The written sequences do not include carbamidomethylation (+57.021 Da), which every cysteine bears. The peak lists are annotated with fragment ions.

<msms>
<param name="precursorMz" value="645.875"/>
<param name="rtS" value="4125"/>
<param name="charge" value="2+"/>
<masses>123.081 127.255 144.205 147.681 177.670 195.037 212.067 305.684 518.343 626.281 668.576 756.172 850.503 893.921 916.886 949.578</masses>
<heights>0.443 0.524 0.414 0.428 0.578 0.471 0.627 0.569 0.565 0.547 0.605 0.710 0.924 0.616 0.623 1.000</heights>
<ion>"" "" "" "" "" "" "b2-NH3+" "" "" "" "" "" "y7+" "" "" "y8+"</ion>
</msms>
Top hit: NNLVNLLYISK
Match probability: 60%
Next best: something unlisted (prob. 40%)
Observed mass: 1289.735 Da

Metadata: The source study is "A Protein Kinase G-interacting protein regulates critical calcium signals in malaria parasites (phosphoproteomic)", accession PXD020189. The sample material stems from Plasmodium berghei ANKA. Sample conditions: strain: ANKA. The sample was digested using trypsin. Which instrument? Orbitrap Fusion Lumos.